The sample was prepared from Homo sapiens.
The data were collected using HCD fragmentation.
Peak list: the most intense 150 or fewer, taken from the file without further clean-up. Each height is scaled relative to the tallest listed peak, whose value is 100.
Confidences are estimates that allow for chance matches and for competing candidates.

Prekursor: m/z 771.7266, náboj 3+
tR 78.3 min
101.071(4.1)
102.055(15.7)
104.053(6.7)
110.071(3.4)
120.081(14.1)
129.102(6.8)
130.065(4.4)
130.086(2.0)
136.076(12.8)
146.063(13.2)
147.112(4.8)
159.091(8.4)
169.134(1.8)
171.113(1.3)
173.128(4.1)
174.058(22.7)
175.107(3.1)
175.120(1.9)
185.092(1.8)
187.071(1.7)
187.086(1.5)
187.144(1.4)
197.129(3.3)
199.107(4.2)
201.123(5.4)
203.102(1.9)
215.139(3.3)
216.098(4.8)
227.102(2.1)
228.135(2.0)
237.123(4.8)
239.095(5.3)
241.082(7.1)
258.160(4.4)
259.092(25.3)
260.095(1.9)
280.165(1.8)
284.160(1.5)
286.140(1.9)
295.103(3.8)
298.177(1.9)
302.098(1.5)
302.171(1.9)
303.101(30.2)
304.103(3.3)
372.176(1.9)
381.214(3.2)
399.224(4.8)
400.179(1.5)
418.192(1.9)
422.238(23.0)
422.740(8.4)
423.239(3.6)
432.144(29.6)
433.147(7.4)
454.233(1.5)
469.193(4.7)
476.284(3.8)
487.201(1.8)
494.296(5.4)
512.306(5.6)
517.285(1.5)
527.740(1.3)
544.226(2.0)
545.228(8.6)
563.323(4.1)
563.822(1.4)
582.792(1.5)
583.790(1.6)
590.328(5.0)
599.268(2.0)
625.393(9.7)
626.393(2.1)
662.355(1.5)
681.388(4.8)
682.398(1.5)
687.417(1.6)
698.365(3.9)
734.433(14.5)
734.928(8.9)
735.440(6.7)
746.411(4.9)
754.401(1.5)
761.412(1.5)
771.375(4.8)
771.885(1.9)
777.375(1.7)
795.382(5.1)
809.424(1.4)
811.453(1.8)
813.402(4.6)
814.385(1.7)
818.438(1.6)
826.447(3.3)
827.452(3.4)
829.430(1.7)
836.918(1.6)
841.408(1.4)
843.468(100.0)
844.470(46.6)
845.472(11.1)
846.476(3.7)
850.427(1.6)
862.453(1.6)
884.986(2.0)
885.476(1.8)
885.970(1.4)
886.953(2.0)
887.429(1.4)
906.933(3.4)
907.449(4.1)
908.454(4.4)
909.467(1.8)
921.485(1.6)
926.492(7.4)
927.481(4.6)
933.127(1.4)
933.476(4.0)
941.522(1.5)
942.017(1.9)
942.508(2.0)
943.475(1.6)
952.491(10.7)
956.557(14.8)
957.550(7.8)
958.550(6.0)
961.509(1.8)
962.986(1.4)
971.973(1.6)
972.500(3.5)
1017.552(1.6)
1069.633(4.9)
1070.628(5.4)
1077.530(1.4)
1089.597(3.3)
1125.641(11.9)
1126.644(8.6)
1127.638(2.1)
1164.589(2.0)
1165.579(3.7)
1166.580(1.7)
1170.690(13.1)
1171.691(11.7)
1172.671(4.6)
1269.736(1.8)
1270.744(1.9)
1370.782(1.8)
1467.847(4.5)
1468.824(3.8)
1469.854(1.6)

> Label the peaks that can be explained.
imm E = 102.055, imm M = 104.053, a1+ = 146.063, PT-CO internal = 171.113, TV-CO internal = 173.128, b1+ = 174.058, GE internal = 187.071, TL-CO internal = 187.144, TL-H2O internal = 197.129, PT internal = 199.107, TV internal = 201.123, TL internal = 215.139, EP internal = 227.102, EE-H2O internal = 241.082, EE internal = 259.092, EE internal iso1 = 260.095, PTV-H2O internal = 280.165, TVT-H2O internal = 284.160, LDG internal = 286.140, PTV internal = 298.177, DGE internal = 302.098, TVT internal = 302.171, b2+ = 303.101, b2+ iso1 = 304.103, EEL internal = 372.176, PTVT internal = 399.224, y8++ = 422.238, y8++ iso1 = 422.740, y8++ iso2 = 423.239, b3+ = 432.144, b3+ iso1 = 433.147, y4+ = 476.284, EELD internal = 487.201, PTVTL internal = 512.306, b4+ = 545.228, y5+ = 590.328, PTVTLI internal = 625.393, PTVTLI internal iso1 = 626.393, y14++ = 734.433, y14++ iso1 = 734.928, y7+ = 746.411, y8-NH3+ = 826.447, y16++ = 827.452, y8+ = 843.468, y8+ iso1 = 844.470, y8+ iso2 = 845.472, y8+ iso3 = 846.476, y17++ = 884.986, y18++ = 941.522, y18++ iso1 = 942.017, y9+ = 956.557, y10+ = 1069.633, y10+ iso1 = 1070.628, y11+ = 1170.690, y11+ iso1 = 1171.691, y12+ = 1269.736, y12+ iso1 = 1270.744, y13+ = 1370.782, y14+ = 1467.847

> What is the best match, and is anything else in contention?
- (ac)-MEELDGEPTVTLIPGVNSKKN, 99%

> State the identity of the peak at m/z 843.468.
m/z 843.468 is identified as y8+, representing the last 8 residues (PGVNSKKN), charge 1+.